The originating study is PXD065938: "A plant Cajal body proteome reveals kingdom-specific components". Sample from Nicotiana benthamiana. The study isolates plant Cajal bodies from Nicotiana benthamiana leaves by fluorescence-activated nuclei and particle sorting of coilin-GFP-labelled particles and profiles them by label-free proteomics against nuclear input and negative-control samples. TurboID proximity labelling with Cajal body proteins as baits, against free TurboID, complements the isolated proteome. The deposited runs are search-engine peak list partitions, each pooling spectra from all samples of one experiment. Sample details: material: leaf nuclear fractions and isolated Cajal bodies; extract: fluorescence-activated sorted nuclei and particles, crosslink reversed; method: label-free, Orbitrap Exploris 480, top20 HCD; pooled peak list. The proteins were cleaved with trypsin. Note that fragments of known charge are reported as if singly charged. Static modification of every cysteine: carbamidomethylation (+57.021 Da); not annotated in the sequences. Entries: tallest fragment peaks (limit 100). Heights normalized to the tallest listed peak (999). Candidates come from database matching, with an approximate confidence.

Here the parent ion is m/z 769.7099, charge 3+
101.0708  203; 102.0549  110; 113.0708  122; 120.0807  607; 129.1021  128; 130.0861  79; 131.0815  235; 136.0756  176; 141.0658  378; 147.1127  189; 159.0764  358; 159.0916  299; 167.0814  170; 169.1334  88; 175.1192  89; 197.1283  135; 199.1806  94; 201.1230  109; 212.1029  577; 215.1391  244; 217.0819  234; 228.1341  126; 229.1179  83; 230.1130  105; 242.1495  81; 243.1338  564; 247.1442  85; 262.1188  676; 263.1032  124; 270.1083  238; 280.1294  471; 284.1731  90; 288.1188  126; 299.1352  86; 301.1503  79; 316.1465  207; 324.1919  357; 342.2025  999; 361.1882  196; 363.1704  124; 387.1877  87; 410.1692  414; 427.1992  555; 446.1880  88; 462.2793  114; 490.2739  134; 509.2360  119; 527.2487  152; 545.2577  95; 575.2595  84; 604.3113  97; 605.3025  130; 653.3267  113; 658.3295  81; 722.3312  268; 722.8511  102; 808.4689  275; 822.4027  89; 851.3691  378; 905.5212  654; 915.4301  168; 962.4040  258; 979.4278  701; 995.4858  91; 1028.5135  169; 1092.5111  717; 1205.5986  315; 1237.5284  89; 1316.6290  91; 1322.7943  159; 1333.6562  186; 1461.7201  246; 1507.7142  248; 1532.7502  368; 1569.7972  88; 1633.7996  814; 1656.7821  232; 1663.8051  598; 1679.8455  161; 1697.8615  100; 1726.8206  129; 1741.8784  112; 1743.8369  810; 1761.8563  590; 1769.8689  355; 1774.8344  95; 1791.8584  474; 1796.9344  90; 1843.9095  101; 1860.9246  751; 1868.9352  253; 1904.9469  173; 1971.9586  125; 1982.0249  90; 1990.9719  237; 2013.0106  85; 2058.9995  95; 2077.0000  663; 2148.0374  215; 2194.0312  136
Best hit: IDSSLQGVLSCLPDFRPSCR (prob. 90%)
Error: -3.0 ppm | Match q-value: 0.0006
Matched peaks:
Imm-Q	101.0708
Imm-F	120.0807
y1	175.1192
a2	201.1230
b2	229.1179
b3	316.1465
y8-NH3^2+	509.2360
y6	822.4027
y12	1507.7142
y14	1663.8051
y15-NH3	1774.8344
y15	1791.8584
b17-NH3	1868.9352
y16	1904.9469
y19	2194.0312